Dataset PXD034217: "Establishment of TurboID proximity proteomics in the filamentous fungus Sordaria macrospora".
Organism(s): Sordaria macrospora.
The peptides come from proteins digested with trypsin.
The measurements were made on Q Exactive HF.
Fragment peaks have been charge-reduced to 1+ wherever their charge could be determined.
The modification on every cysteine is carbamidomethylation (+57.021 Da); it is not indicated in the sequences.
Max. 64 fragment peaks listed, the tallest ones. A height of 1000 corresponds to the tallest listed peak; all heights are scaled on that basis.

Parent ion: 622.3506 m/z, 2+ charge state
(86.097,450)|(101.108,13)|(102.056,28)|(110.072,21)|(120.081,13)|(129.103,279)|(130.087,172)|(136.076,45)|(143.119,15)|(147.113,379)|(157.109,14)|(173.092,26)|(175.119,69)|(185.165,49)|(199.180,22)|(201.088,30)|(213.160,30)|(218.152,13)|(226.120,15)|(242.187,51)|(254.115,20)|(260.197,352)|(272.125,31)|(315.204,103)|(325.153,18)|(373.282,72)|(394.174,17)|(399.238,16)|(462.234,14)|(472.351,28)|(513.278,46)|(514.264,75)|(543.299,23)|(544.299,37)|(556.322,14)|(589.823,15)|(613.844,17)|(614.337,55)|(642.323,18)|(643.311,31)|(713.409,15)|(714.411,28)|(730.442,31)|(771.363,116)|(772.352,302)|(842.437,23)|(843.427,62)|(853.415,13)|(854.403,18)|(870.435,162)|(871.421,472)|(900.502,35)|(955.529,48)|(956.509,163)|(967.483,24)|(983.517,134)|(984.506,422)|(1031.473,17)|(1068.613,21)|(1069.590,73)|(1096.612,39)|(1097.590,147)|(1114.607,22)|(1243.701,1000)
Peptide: RLQ[+0.9840]DEEVILK
How sure: strong
Close rivals: none close
Calculated monoisotopic mass: 1242.6820 Da
Precursor error: +3.8 ppm
Intensity explained: 79%
Bonds covered: 8 of 9
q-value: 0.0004
Source protein: Biotin carboxylase (SMACR_09567, A0A8S8ZG96)
Protein positions: 938-947
Protein's organism: Sordaria macrospora
Measured neutral mass: 1242.687 Da
Peak annotations: 86.097 [Imm-L/I] | 101.108 [Imm-K] | 102.056 [Imm-E] | 129.103 [y1-H2O] | 130.087 [y1-NH3] | 147.113 [y1] | 185.165 [VI-CO internal] | 213.160 [VI internal] | 242.187 [y2-H2O] | 260.197 [y2] | 373.282 [y3] | 399.238 [b3] | 472.351 [y4] | 514.264 [b4] | 544.299 [y9++] | 613.844 [precursor-NH3++] | 643.311 [b5] | 713.409 [y6-NH3] | 730.442 [y6] | 772.352 [b6] | 843.427 [a7] | 853.415 [b7-H2O] | 854.403 [b7-NH3] | 871.421 [b7] | 956.509 [y8-H2O] | 967.483 [b8-NH3] | 984.506 [b8] | 1069.590 [y9-H2O] | 1097.590 [b9] | 1243.701 [precursor]